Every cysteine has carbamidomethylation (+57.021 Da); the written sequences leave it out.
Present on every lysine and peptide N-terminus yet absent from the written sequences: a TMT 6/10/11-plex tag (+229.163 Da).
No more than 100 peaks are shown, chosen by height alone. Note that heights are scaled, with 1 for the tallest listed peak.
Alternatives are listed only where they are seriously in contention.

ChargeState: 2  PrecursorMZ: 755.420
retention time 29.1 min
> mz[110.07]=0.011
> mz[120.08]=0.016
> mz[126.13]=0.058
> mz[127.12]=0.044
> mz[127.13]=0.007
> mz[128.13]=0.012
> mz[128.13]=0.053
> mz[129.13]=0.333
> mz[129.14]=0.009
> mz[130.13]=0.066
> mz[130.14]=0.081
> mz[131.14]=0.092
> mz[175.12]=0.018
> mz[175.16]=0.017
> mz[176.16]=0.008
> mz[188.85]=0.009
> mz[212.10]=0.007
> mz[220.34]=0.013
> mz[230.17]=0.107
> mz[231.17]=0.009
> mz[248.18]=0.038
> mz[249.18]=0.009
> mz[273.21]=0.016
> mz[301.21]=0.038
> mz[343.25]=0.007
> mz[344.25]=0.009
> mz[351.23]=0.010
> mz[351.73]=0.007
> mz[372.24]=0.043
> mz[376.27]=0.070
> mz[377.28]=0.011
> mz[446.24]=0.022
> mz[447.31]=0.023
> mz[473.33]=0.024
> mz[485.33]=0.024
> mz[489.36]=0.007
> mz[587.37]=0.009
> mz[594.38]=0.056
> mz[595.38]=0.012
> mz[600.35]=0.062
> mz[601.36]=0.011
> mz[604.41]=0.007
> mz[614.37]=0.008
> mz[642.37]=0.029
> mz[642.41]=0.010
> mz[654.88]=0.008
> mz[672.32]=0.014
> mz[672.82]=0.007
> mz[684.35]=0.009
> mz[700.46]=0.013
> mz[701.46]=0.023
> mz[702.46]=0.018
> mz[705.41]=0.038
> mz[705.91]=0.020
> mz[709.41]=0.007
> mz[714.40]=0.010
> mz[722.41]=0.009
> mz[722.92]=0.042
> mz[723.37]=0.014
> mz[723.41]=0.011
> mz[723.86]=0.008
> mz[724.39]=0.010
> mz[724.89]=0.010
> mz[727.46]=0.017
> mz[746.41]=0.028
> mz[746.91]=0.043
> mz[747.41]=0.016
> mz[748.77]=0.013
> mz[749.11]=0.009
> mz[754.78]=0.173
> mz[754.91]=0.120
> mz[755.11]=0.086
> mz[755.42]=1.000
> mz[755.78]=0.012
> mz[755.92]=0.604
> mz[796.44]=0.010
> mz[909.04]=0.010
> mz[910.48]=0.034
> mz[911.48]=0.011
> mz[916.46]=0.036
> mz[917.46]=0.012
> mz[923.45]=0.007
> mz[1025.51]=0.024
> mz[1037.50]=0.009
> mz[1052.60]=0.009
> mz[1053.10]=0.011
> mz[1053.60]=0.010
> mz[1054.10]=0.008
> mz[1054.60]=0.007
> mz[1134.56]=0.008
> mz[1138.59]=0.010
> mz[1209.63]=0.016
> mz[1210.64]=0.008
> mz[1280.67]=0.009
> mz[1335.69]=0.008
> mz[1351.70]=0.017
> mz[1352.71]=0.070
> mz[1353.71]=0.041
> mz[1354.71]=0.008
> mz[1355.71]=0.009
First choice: AAIDNSDFAK (0.99)
Chemical formula: C61[13C]8H110N14[15N]2O21
Cleavages seen: 9 of 9
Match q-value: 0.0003
Source protein: Universal stress protein (DQK91_02470, A0A6P1ZNJ7)
Position in protein: 5-14
Taxon: Oceanidesulfovibrio marinus
Termini: one end was not made by the enzyme
Identified fragments:
* 755.42 = precursor++
* 755.92 = precursor++ iso1
* 129.13 = tag reporter
* 230.17 = whole tag
* 131.14 = tag reporter
* 130.14 = tag reporter
* 376.27 = y1
* 130.13 = tag reporter
* 600.35 = b4
* 126.13 = tag reporter
* 594.38 = y3
* 128.13 = tag reporter
* 127.12 = tag reporter
* 372.24 = b2
* 746.91 = precursor-NH3++
* 301.21 = b1
* 916.46 = b7
* 910.48 = y6
* 746.41 = precursor-H2O++
* 485.33 = b3
* 1025.51 = y7
* 447.31 = y2
* 120.08 = imm. F
* 273.21 = a1
* 747.41 = precursor-NH3++ iso1
* 1209.63 = y9
* 917.46 = b7 iso1
* 128.13 = tag reporter
* 595.38 = y3 iso1
* 601.36 = b4 iso1
* 377.28 = y1 iso1
* 911.48 = y6 iso1
* 1138.59 = y8
* 714.40 = b5
* 796.44 = y5
* 129.14 = tag reporter
* 231.17 = whole tag iso1
* 344.25 = a2
* 1134.56 = b9
* 1210.64 = y9 iso1
* 709.41 = y4
* 127.13 = tag reporter

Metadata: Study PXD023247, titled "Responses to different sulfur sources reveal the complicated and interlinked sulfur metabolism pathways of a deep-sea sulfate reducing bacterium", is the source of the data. Sampled organism(s): Oceanidesulfovibrio marinus. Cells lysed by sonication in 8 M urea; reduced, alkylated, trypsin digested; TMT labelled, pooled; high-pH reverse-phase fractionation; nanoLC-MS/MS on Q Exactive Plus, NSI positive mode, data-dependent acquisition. Experimental condition: run type: fraction series; strain: CS1; material: cells. The digesting enzyme was trypsin. Which instrument and fragmentation? Q Exactive Plus and HCD.